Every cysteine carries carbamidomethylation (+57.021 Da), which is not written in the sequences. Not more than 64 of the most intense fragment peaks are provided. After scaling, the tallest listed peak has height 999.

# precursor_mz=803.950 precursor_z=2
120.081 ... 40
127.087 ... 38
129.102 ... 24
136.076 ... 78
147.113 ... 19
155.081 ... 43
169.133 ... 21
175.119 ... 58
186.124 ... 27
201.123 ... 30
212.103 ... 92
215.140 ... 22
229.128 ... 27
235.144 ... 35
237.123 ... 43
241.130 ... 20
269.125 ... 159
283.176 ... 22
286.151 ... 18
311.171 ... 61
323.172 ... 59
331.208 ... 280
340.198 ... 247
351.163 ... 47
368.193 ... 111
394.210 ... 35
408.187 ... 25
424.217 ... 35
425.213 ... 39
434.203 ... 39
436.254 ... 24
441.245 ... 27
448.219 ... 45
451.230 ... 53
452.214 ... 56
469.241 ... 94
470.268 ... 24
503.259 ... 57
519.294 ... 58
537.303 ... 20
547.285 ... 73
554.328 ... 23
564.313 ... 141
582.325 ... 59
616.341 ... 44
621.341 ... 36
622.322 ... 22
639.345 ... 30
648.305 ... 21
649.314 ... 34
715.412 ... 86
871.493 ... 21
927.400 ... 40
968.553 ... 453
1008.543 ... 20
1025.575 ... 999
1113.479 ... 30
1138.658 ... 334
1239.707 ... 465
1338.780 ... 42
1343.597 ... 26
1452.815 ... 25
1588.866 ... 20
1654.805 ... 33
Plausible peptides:
- GPNVTIGPGVVIGDGVR	0.99
PTMs: none
Elemental formula: C70H119N21O22
Theoretical neutral mass: 1605.8839 Da
Cleavages seen: 12 of 16
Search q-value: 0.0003
From protein: Mannose-1-phosphate guanyltransferase (BJF96_g2840, A0A2J8D1J9)
Position in protein: 273-289
Taxon: Verticillium dahliae
Neutral mass: 1605.885 Da
Residues whose order the peaks leave open: G1-P2, G9-V10, G13-D14, G15-V16
Identified fragments:
120.081 ... 40 "?"
127.087 ... 38 "a2"
129.102 ... 24 "?"
136.076 ... 78 "?"
147.113 ... 19 "?"
155.081 ... 43 "b2"
169.133 ... 21 "?"
175.119 ... 58 "y1"
186.124 ... 27 "?"
201.123 ... 30 "VT internal"
212.103 ... 92 "PN internal"
215.140 ... 22 "TI internal"
229.128 ... 27 "?"
235.144 ... 35 "?"
237.123 ... 43 "?"
241.130 ... 20 "a3"
269.125 ... 159 "b3"
283.176 ... 22 "?"
286.151 ... 18 "?"
311.171 ... 61 "PNV internal"
323.172 ... 59 "?"
331.208 ... 280 "y3"
340.198 ... 247 "a4"
351.163 ... 47 "b4-NH3"
368.193 ... 111 "b4"
394.210 ... 35 "?"
408.187 ... 25 "?"
424.217 ... 35 "?"
425.213 ... 39 "?"
434.203 ... 39 "?"
436.254 ... 24 "y9^2"
441.245 ... 27 "a5"
448.219 ... 45 "?"
451.230 ... 53 "b5-H2O"
452.214 ... 56 "b5-NH3"
469.241 ... 94 "b5"
470.268 ... 24 "?"
503.259 ... 57 "y5"
519.294 ... 58 "?"
537.303 ... 20 "?"
547.285 ... 73 "?"
554.328 ... 23 "a6"
564.313 ... 141 "b6-H2O"
582.325 ... 59 "b6"
616.341 ... 44 "y6"
621.341 ... 36 "b7-H2O"
622.322 ... 22 "b7-NH3"
639.345 ... 30 "b7"
648.305 ... 21 "?"
649.314 ... 34 "?"
715.412 ... 86 "y7"
871.493 ... 21 "y9"
927.400 ... 40 "?"
968.553 ... 453 "y10"
1008.543 ... 20 "y11-NH3"
1025.575 ... 999 "y11"
1113.479 ... 30 "?"
1138.658 ... 334 "y12"
1239.707 ... 465 "y13"
1338.780 ... 42 "y14"
1343.597 ... 26 "?"
1452.815 ... 25 "y15"
1588.866 ... 20 "?"
1654.805 ... 33 "?"

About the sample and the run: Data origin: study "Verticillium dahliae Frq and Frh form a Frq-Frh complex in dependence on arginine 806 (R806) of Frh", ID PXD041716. Organism(s): Verticillium dahliae JR2. Enzyme used for proteolysis: trypsin. Which instrument? Q Exactive HF. The software merged each recognised isotope cluster into one peak at charge 1.